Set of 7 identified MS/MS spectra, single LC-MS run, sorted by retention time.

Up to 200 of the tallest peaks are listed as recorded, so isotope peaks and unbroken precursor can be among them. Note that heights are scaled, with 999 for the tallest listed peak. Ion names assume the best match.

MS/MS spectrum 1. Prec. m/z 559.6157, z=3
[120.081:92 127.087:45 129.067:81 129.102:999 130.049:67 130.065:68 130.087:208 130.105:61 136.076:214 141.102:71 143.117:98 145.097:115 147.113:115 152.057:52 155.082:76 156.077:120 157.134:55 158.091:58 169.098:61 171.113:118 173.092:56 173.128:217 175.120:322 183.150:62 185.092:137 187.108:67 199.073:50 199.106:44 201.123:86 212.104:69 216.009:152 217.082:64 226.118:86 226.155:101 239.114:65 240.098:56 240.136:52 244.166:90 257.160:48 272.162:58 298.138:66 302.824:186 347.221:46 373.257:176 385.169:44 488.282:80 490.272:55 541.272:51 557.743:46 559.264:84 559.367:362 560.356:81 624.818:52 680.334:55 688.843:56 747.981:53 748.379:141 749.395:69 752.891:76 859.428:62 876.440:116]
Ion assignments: y1 = 175.12, y3 = 373.26, y4 = 488.28, y7 = 876.44, y10 2+ = 624.82, y11 2+ = 688.84, y12 2+ = 752.89, b2 = 173.09, y1-NH3 = 158.09, y2-NH3 = 257.16, y7-NH3 = 859.43, y11-NH3 2+ = 680.33, b2-H2O = 155.08, a2 = 145.10, immonium Y = 136.08
Hits:
#1 ATQQSERQPYDVVR | 99%
Mass error: -1.5 ppm
Bonds covered: 7 of 13
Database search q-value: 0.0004

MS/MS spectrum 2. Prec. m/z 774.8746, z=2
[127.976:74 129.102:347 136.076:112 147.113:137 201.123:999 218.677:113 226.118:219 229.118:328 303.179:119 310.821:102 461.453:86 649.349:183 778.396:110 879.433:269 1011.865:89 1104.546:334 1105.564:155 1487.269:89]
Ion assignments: y1 = 147.11, y7 = 649.35, y8 = 778.40, y9 = 879.43, y11 = 1104.55, b2 = 229.12, y1-H2O = 129.10, a2 = 201.12, int PQ = 226.12
Hits:
#1 DITDPQTESSASGLK | 90%
Mass error: +2.0 ppm
Bonds covered: 6 of 14
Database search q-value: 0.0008

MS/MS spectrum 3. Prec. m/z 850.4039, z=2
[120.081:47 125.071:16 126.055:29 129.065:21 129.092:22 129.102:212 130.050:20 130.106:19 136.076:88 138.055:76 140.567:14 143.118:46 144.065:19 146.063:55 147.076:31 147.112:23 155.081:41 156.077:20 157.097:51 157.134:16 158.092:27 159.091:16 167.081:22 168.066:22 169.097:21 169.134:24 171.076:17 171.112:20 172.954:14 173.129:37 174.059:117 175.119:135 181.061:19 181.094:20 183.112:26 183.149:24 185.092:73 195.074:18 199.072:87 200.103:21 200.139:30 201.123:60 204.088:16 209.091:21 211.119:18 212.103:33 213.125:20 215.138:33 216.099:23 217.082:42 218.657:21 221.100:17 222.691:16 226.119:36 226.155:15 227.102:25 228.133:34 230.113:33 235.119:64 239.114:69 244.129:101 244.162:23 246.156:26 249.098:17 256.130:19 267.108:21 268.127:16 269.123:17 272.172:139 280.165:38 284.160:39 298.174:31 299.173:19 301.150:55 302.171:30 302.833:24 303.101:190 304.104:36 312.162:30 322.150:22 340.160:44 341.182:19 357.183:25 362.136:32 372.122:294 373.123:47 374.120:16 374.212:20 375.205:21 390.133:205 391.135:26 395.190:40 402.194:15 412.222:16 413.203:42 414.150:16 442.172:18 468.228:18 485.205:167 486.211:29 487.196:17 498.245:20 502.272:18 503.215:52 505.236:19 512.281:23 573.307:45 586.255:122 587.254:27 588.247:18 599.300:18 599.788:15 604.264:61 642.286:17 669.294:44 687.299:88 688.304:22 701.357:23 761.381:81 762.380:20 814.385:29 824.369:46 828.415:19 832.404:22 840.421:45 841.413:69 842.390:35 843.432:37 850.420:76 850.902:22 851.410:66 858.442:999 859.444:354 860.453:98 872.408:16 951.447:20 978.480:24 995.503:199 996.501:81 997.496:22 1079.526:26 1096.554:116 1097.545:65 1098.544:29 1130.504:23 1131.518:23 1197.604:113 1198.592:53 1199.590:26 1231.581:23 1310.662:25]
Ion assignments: y1 = 175.12, y2 = 246.16, y3 = 374.21, y4 = 502.27, y5 = 573.31, y7 = 761.38, y8 = 858.44, y9 = 995.50, y9 2+ = 498.25, y10 = 1096.55, y11 = 1197.60, y11 2+ = 599.30, y12 = 1310.66, b1 = 174.06, b2 = 303.10, b3 = 390.13, b4 = 503.22, b5 = 604.26, y1-NH3 = 158.09, y3-NH3 = 357.18, y8-H2O = 840.42, y9-NH3 = 978.48, y10-NH3 = 1079.53, b3-H2O = 372.12, b4-H2O = 485.21, b5-H2O = 586.26, b6-H2O = 687.30, b7-H2O = 824.37, a1 = 146.06, a3 = 362.14, precursor-H2O 2+ = 841.41, int PS-CO = 157.10, int PS-H2O = 167.08, int SL-CO = 173.13, int SL-H2O = 183.11, int PS = 185.09, int ES-H2O = 199.07, int AQ = 200.10, int SL = 201.12, int TH-CO = 211.12, int LT = 215.14, int ES = 217.08, int HP = 235.12, int TH = 239.11, int SLT-H2O = 284.16, int TAQ = 301.15, int SLT = 302.17, int HPS = 322.15, int TTH = 340.16, b2 isotope = 304.10, b3-H2O isotope = 373.12, b3 isotope = 391.14, b4-H2O isotope = 486.21, b5-H2O isotope = 587.25, b6-H2O isotope = 688.30, y7 isotope = 762.38, y8 isotope = 859.44, y8 2nd isotope = 860.45, y9 isotope = 996.50, y9 2nd isotope = 997.50
Hits:
#1 [Acetyl]-MESLTTHPSTAQQAR | 99%
Mass error: -3.7 ppm
Bonds covered: 13 of 14
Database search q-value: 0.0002

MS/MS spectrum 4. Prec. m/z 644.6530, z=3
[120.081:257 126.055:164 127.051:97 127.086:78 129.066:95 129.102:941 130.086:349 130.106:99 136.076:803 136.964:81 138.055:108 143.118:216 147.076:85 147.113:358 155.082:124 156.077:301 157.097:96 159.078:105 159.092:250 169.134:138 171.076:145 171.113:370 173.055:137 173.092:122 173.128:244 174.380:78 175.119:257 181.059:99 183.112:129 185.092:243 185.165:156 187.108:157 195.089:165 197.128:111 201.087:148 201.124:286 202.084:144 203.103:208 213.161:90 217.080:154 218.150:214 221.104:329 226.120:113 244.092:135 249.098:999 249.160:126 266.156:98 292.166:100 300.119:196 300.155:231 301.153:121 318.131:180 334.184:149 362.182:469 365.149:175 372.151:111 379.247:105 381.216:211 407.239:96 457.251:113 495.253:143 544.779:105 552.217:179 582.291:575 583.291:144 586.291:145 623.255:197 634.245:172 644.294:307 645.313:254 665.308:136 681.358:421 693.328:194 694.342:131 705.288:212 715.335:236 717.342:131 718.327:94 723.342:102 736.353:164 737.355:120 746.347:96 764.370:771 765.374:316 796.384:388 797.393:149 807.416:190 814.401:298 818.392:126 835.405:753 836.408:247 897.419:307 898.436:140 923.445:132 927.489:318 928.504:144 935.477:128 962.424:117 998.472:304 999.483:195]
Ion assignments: y1 = 147.11, y2 = 218.15, y3 = 381.22, y4 = 495.25, y5 = 582.29, y6 = 681.36, y7 = 796.38, y8 = 897.42, y9 = 998.47, b2 = 213.16, b4 = 407.24, b7 = 693.33, b8 = 764.37, b9 = 835.41, y1-H2O = 129.10, y1-NH3 = 130.09, y2-NH3 = 201.12, b8-H2O = 746.35, b9-NH3 = 818.39, a2 = 185.17, a4 = 379.25, a9 = 807.42, int TTD-H2O = 300.12, int VSN = 301.15, int TTD = 318.13, int DNAA = 372.15, immonium Y = 136.08, y1-H2O isotope = 130.11, y5 isotope = 583.29, b8 isotope = 765.37, y7 isotope = 797.39, b9 isotope = 836.41, y9 isotope = 999.48
Hits:
#1 VIGHGDNAAVTTDVSNYAK | 99%
Mass error: -0.7 ppm
Bonds covered: 14 of 18
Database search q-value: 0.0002

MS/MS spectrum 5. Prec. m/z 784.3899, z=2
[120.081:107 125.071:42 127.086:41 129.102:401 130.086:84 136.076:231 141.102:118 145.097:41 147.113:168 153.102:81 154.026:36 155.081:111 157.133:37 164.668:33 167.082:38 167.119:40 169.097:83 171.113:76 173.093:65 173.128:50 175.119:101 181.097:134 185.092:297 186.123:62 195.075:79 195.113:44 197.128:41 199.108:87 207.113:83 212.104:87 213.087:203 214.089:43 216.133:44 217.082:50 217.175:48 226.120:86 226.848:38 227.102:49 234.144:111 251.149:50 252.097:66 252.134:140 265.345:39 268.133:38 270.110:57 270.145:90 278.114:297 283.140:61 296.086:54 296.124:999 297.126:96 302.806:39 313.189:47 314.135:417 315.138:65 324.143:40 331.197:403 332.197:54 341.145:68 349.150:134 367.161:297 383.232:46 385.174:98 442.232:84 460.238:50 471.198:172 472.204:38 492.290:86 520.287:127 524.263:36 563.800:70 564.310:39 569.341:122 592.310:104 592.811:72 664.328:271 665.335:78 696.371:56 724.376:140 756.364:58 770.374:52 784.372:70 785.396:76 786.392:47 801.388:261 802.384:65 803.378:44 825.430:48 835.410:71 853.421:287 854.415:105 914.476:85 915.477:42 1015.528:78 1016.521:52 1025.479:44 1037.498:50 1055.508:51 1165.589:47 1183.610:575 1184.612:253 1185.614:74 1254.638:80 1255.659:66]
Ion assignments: y1 = 147.11, y2 = 234.14, y3 = 331.20, y4 = 460.24, y6 = 664.33, y7 = 801.39, y8 = 914.48, y9 = 1015.53, y11 = 1183.61, y11 2+ = 592.31, y12 = 1254.64, b2 = 213.09, b3 = 314.14, b4 = 385.17, y1-H2O = 129.10, y1-NH3 = 130.09, y2-H2O = 216.13, y3-H2O = 313.19, y4-H2O = 442.23, y11-H2O = 1165.59, b2-H2O = 195.08, b3-H2O = 296.12, b4-H2O = 367.16, a2 = 185.09, int AP-CO = 141.10, int TA-CO = 145.10, int TA-H2O = 155.08, int AP = 169.10, int PT-CO = 171.11, int TA = 173.09, int PT-H2O = 181.10, int PT = 199.11, int EP = 227.10, int LH = 251.15, int PTA-H2O = 252.13, int PTA = 270.15, int PATL = 383.23, int HGFE = 471.20, int PATLH = 520.29, immonium F = 120.08, b2 isotope = 214.09, b3-H2O isotope = 297.13, b3 isotope = 315.14, y3 isotope = 332.20, int HGFE isotope = 472.20, y11 2+ isotope = 592.81, y6 isotope = 665.34, y7 isotope = 802.38, y8 isotope = 915.48, y11 isotope = 1184.61, y11 2nd isotope = 1185.61
Hits:
#1 DPTAPATLHGFEPSK | 99%
Mass error: -1.6 ppm
Bonds covered: 11 of 14
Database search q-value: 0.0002

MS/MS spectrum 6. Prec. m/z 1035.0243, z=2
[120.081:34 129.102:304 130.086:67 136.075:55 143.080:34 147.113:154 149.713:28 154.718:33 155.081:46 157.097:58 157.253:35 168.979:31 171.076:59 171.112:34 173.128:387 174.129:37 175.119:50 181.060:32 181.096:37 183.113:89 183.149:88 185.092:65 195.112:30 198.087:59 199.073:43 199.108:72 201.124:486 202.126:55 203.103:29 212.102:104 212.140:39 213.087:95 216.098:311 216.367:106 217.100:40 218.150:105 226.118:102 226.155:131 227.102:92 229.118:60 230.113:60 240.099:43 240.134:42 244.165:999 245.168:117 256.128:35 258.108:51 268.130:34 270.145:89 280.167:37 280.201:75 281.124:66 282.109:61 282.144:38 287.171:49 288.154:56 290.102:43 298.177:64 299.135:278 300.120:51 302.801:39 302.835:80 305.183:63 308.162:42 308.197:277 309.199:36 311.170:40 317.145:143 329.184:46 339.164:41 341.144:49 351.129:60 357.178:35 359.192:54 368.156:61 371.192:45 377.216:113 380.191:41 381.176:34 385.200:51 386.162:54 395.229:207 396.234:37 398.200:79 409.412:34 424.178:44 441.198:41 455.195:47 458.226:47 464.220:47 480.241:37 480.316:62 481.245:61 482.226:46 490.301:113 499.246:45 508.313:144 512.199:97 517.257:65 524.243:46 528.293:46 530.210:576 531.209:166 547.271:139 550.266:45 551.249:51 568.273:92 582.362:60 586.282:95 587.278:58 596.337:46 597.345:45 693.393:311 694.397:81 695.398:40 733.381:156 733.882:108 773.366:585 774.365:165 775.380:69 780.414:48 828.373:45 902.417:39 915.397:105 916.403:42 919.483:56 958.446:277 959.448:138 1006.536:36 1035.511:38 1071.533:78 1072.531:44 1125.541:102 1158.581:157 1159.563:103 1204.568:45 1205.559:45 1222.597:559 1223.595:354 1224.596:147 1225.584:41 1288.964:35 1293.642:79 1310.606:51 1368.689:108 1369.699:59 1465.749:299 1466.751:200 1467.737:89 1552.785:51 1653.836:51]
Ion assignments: y1 = 147.11, y2 = 244.17, y3 = 359.19, y5 = 547.27, y7 = 773.37, y9 = 958.45, y10 = 1071.53, y13 = 1368.69, y14 = 1465.75, y14 2+ = 733.38, y15 = 1552.79, y16 = 1653.84, b2 = 201.12, b3 = 288.15, b5 = 517.26, y1-H2O = 129.10, y1-NH3 = 130.09, y2-H2O = 226.16, b2-H2O = 183.11, b3-H2O = 270.15, b4-H2O = 398.20, b5-H2O = 499.25, b6-H2O = 586.28, a2 = 173.13, int PIS-H2O = 280.17, int SPP = 282.14, int PIS = 298.18, int SQT-H2O = 299.14, int PPI = 308.20, int LSQ-H2O = 311.17, int SQT = 317.15, int LSQ = 329.18, int SPPI = 395.23, int PPISI = 508.31, int PESTD = 530.21, int PISIGQ = 596.34, b2 isotope = 202.13, y2 isotope = 245.17, int PPI isotope = 309.20, int SPPI isotope = 396.23, int PESTD isotope = 531.21, y14 2+ isotope = 733.88, y7 isotope = 774.37, y9 isotope = 959.45, y10 isotope = 1072.53, y13 isotope = 1369.70, y14 isotope = 1466.75
Hits:
#1 SLSQTSPPISIGQPESTDPK | 99%
Mass error: +0.8 ppm
Bonds covered: 13 of 19
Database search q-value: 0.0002

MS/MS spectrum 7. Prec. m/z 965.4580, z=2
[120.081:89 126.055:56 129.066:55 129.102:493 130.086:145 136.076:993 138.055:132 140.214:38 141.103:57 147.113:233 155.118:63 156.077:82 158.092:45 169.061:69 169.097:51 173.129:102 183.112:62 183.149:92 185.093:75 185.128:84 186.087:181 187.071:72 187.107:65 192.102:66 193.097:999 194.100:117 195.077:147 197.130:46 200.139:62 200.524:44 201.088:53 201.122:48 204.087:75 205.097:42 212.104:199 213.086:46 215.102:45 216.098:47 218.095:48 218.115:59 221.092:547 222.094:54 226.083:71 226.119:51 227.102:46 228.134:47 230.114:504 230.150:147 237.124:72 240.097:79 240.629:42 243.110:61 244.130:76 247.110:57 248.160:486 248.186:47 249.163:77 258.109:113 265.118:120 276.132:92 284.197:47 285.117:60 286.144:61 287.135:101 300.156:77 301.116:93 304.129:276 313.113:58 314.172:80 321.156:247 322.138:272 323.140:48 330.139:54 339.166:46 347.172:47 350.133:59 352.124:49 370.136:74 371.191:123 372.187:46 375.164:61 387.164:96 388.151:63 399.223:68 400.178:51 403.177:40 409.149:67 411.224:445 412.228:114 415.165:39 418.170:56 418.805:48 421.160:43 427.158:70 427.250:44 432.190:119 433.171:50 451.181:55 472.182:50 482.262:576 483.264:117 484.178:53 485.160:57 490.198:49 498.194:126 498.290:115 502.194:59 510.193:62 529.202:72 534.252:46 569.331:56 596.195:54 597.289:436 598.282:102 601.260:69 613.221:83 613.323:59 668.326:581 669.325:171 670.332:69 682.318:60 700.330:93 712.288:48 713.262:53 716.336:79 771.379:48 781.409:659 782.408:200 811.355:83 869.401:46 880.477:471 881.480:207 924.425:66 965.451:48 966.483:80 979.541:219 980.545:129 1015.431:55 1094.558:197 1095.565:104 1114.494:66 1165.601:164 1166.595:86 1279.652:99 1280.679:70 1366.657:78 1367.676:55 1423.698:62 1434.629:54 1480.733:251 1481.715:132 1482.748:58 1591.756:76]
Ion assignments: y1 = 147.11, y2 = 248.16, y3 = 411.22, y4 = 482.26, y5 = 597.29, y6 = 668.33, y7 = 781.41, y8 = 880.48, y9 = 979.54, y10 = 1094.56, y11 = 1165.60, y12 = 1279.65, y14 = 1423.70, y15 = 1480.73, b2 = 221.09, b3 = 322.14, y1-H2O = 129.10, y1-NH3 = 130.09, y2-H2O = 230.15, y16-NH3 = 1591.76, b3-H2O = 304.13, b4-H2O = 432.19, b4-NH3 = 433.17, b5-NH3 = 490.20, a2 = 193.10, int QG-CO = 158.09, int LA = 185.13, int QG = 186.09, int AD = 187.07, int DV-CO = 187.11, int TQ-H2O = 212.10, int DV = 215.10, int TQ = 230.11, int YT-CO = 237.12, int QGG = 243.11, int YT-H2O = 247.11, int ADA = 258.11, int YT = 265.12, int VLA = 284.20, int TQG = 287.14, int LAD = 300.16, int NAD = 301.12, int DVV = 314.17, int QGGS = 330.14, int DAY = 350.13, int LADA = 371.19, int VLAD = 399.22, int DAYT = 451.18, immonium Y = 136.08, a2 isotope = 194.10, b2 isotope = 222.09, y2 isotope = 249.16, b3 isotope = 323.14, y3 isotope = 412.23, y4 isotope = 483.26, y6 isotope = 669.33, y6 2nd isotope = 670.33, y7 isotope = 782.41, y8 isotope = 881.48, y9 isotope = 980.55, y10 isotope = 1095.57, y11 isotope = 1166.60
Hits:
#1 GYTQGGSNADVVLADAYTK | 90%
Mass error: -5.3 ppm
Bonds covered: 16 of 18
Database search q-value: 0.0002

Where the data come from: Experimental condition: material: conidial surface peptides (trypsin shaving); medium: potato dextrose agar. Enzymatic digestion was performed using trypsin. The instrument was Q Exactive HF.